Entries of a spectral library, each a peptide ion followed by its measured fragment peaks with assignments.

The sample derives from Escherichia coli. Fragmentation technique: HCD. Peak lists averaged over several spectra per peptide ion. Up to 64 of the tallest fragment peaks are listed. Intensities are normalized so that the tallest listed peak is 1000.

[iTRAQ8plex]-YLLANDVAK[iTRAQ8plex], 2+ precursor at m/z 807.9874
[110.072,71]
[136.076,227] (Imm-Y)
[139.087,186]
[141.094,133]
[141.103,170]
[143.102,298]
[143.110,89]
[145.101,317]
[145.110,194]
[147.109,279]
[149.117,166]
[157.098,68]
[159.104,58]
[161.111,99]
[163.099,56]
[163.112,133]
[165.118,79]
[166.102,130]
[175.120,48]
[188.111,99]
[201.184,884]
[203.184,212]
[205.191,261]
[219.194,544]
[221.195,133]
[223.202,153]
[233.133,54]
[301.116,71] (int. AND)
[304.172,54]
[304.229,79]
[305.211,304] (intact tag)
[363.175,45]
[440.280,278] (a1)
[451.317,444] (y1)
[467.279,51]
[468.275,1000] (b1)
[477.297,79]
[522.355,265] (y2)
[533.287,66]
[553.365,152] (a2)
[576.366,80]
[581.360,582] (b2)
[621.424,193] (y3)
[666.451,78] (a3)
[690.410,209]
[694.445,371] (b3)
[736.451,76] (y4)
[751.406,48]
[765.482,171] (b4)
[789.478,101]
[850.494,110] (y5)
[879.526,76] (b5)
[899.418,47]
[921.532,173] (y6)
[994.552,330] (b6)
[1034.617,127] (y7)
[1087.502,53]
[1093.620,106] (b7)
[1147.697,139] (y8)
[1164.660,91] (b8)
[1310.766,345]
[1396.787,55]
[1472.877,45]
[1523.655,49]
Estimated probability: 99%

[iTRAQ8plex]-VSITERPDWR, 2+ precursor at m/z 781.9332
[110.072,57]
[139.087,64]
[141.093,53]
[141.103,66]
[143.100,108]
[145.100,107]
[145.110,71]
[147.109,94]
[149.117,66]
[157.097,42]
[158.081,34]
[158.093,44] (y1-NH3)
[159.093,33] (Imm-W)
[159.105,33]
[160.088,51]
[161.111,46]
[162.095,65]
[163.098,138]
[163.111,65]
[165.118,65]
[166.102,277]
[175.120,287] (y1)
[201.184,283]
[203.185,78]
[205.191,100]
[219.194,167]
[221.195,41]
[223.202,55]
[288.204,420]
[304.228,44]
[305.211,129] (intact tag)
[323.222,119]
[327.145,40]
[344.172,53] (y2-NH3)
[361.200,1000] (y2)
[376.286,63] (a1)
[404.280,296] (b1)
[418.296,55]
[451.318,41]
[473.301,32] (b2-H2O)
[491.315,47] (b2)
[503.352,36]
[532.342,59]
[573.282,49] (y4)
[601.840,43] (b8++)
[616.346,104]
[631.406,37]
[632.400,31]
[703.886,41]
[751.925,40]
[760.924,30]
[761.431,42]
[764.414,34]
[772.928,46] (precursor-H2O++)
[773.425,124] (precursor-NH3++)
[1130.689,40]
[1142.566,45] (y9-NH3)
[1159.576,78] (y9)
[1185.650,40] (b8-NH3)
[1198.614,33]
[1202.669,350] (b8)
[1241.633,45]
[1258.644,93]
[1275.639,35]
Estimated probability: 99%

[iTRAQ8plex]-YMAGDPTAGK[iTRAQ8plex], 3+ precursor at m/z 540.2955
[101.072,161]
[104.053,375] (Imm-M)
[110.072,154]
[124.076,87]
[129.066,167]
[129.103,124]
[136.076,117] (Imm-Y)
[139.087,255]
[141.094,177]
[141.103,175]
[143.100,290]
[143.110,111]
[145.100,357]
[145.110,207]
[147.109,313]
[149.117,240]
[155.082,132]
[157.098,118]
[159.104,95]
[161.111,145]
[162.096,77]
[163.099,259]
[163.112,225]
[165.118,161]
[166.102,390]
[171.113,406]
[175.120,362]
[181.098,380]
[183.149,93]
[187.145,85]
[188.111,92]
[197.129,88]
[199.108,213]
[201.184,994]
[203.184,292]
[204.135,103]
[205.191,367]
[219.194,835]
[221.195,257]
[223.201,342]
[244.094,161] (int. AGD)
[252.137,78]
[259.093,132]
[261.101,106]
[290.155,83]
[305.210,409] (intact tag)
[323.220,112]
[376.249,159]
[389.242,96] (y5++)
[418.295,83]
[440.279,205] (a1)
[451.316,401] (y1)
[468.274,1000] (b1)
[508.337,877] (y2)
[571.318,115] (a2)
[579.375,489] (y3)
[599.314,528] (b2)
[659.904,116]
[670.351,177] (b3)
[680.429,226] (y4)
[690.405,151]
[727.374,152] (b4)
[776.485,139]
[842.400,791] (b5)
Estimated probability: 99%